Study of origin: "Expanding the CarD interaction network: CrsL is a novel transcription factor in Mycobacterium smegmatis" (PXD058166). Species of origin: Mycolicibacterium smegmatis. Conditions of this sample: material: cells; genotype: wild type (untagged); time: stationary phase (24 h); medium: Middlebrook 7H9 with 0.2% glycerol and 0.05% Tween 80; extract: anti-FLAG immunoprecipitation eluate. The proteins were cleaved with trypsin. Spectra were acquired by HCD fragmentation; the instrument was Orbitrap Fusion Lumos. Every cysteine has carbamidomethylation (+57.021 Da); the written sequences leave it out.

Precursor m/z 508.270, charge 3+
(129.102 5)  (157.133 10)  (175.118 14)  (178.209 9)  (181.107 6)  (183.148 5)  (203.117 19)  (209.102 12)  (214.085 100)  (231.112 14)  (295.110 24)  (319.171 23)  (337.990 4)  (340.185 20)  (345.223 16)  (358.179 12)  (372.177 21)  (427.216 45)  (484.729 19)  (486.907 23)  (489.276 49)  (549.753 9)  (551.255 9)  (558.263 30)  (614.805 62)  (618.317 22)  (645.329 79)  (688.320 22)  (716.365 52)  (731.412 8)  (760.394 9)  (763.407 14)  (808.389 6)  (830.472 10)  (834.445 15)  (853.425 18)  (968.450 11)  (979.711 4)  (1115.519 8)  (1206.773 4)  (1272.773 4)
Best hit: GDAHVAVLAAEGISGR
Confidence: probable, 90%
Not ruled out: none found
Mods: none
Chemical formula: C64H107N21O22
Intensity explained: 18%
Bonds covered: 7 of 15
Observed mass: 1521.788 Da
Stretches of unproven order: G1-A6, V7-L8, G12-I13, S14-G15
Labelled peaks:
| m/z | ion |
|---|---|
| 489.276 | y(5) |
| 319.171 | y(3) |
| 618.317 | y(6) |
| 834.445 | b(9) |
| 175.118 | y(1) |
| 763.407 | b(8) |
| 760.394 | y(8) |
| 551.255 | b(6) |
Likely co-fragmented peptide: FM(+15.99)IFDHAGNEVAR [z=3] - b(2) 295.110, y(3) 345.223, y(6) 645.329, y(7) 716.365, y(8) 853.425, y(9) 968.450, y(10) 1115.519